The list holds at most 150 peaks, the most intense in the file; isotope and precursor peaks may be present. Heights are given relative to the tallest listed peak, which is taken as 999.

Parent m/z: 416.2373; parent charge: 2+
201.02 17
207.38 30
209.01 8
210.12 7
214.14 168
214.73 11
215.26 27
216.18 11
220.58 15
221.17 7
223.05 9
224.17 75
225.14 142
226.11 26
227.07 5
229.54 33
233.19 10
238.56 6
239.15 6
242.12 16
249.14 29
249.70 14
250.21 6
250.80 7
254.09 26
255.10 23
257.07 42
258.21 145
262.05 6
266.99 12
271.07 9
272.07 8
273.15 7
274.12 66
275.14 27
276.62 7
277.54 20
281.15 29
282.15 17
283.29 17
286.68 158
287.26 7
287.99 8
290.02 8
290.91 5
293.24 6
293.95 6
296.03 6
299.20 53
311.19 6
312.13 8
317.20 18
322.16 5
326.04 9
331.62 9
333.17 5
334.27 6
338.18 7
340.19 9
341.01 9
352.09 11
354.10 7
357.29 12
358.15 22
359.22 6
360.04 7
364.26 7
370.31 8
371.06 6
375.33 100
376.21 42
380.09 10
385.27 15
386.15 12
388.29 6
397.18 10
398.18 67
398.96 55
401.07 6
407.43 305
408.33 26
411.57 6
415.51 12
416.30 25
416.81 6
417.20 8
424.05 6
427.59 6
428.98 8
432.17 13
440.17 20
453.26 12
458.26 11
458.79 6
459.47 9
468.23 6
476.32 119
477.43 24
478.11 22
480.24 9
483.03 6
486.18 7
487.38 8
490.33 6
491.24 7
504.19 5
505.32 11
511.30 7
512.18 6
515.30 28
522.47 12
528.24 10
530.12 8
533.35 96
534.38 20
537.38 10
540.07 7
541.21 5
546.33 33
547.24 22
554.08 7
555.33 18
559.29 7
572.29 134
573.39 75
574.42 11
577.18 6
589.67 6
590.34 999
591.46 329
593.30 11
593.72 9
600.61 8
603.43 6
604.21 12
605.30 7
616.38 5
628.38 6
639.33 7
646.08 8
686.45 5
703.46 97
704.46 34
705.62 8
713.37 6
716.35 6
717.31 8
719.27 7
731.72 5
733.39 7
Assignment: QLGGTTVR (confidence 99%)
Modified residues: none | Theoretical neutral mass: 830.4610 Da | Precursor mass error: -1.2 ppm | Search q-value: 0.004 | Precursor neutral mass: 830.460 Da | Order not shown by the fragments: V7-R8
Peak labels: {"214.14": "a2", "224.17": "b2-H2O", "225.14": "b2-NH3", "258.21": "y5-H2O++", "274.12": "y2", "281.15": "b3-H2O", "286.68": "y6-H2O++", "299.20": "b3", "358.15": "y3-NH3", "359.22": "y3-NH3 isotope", "375.33": "y3", "407.43": "parent-H2O++", "476.32": "y4", "477.43": "y4 isotope", "515.30": "y5-H2O", "533.35": "y5", "534.38": "y5 isotope", "572.29": "y6-H2O", "590.34": "y6", "591.46": "y6 isotope", "703.46": "y7", "704.46": "y7 isotope"}

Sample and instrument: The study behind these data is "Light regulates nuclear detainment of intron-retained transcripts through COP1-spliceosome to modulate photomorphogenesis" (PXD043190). Source species: Arabidopsis thaliana. Sample details: genotype: DCS5 overexpression (YFP tag); treatment: immunoprecipitation bait DCS5 (YFP tag). The peptides result from digestion with trypsin. Fragmentation was carried out by HCD, with Orbitrap Fusion as the instrument. Expect fragment mass errors of up to 0.5 m/z.